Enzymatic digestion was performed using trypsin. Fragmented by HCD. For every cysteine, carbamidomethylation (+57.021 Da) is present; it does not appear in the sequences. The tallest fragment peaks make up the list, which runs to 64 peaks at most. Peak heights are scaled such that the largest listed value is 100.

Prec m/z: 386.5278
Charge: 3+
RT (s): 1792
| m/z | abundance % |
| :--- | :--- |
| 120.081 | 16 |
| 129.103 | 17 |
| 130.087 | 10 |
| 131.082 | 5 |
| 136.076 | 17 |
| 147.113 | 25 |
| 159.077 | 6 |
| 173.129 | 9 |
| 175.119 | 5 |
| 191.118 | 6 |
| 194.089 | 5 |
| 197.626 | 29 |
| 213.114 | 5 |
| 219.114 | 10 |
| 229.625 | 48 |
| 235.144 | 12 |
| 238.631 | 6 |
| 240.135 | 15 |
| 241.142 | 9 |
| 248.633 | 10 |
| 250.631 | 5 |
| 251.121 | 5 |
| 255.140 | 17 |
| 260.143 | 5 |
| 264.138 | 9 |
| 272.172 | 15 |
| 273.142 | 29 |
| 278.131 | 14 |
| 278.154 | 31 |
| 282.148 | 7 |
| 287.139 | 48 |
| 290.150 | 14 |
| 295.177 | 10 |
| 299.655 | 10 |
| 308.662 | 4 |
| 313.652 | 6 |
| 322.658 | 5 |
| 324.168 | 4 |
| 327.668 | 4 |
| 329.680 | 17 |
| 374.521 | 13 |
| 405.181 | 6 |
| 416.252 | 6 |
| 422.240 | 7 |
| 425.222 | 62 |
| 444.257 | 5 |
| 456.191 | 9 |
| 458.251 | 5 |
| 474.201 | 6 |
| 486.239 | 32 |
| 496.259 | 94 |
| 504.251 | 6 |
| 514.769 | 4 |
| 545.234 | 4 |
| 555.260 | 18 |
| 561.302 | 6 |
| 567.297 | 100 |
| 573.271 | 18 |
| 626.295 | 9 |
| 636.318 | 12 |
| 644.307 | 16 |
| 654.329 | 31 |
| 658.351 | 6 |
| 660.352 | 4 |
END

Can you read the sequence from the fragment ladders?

For the precursor at m/z 386.5278 in charge state 3+, the neutral mass is 1156.562 Da.

y ladder, read from the C-terminal end, beginning with water plus a proton (19.018):
y1 147.113: +128.095 = K
y2 278.154: +131.041 = M
y3 425.222: +147.068 = F
y4 496.259: +71.037 = A
y5 567.297: +71.038 = A
y6 654.329: +87.032 = S
End of the y ladder to MH+: 503.24 = an unread stretch

b ladder (N-terminus first), start = proton (1.007):
b(n) 405.181: +404.174 = an unread stretch
b(n) 504.251: +99.070 = V

These singly charged ions give only part of the sequence: <404.174>VSAAFMK.

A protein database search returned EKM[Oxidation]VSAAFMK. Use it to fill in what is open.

The gap of 404.174 is EKM[Oxidation], calculated 404.173.
The whole peptide comes to 1156.562 Da, against 1156.562 measured.

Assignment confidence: almost certain, 99%
Fragment assignments: immonium F (120.08), y1-H2O+ (129.10), y1-NH3+ (130.09), int SA-CO (131.08), y1+ (147.11), int SA (159.08), int AF-CO (191.12), b3-H2O++ (194.09), y3++ (213.11), int AF (219.11), b2-H2O+ (240.14), y4++ (248.63), y2-H2O+ (260.14), y2+ (278.15), b5-H2O++ (287.14), int AAF (290.15), b6-H2O++ (322.66), y6++ (327.67), b3+ (405.18), y3+ (425.22), b4-H2O+ (486.24), y4+ (496.26), b4+ (504.25), y9++ (514.77), y5+ (567.30), b5-H2O+ (573.27), y6-H2O+ (636.32), b6-H2O+ (644.31), y6+ (654.33)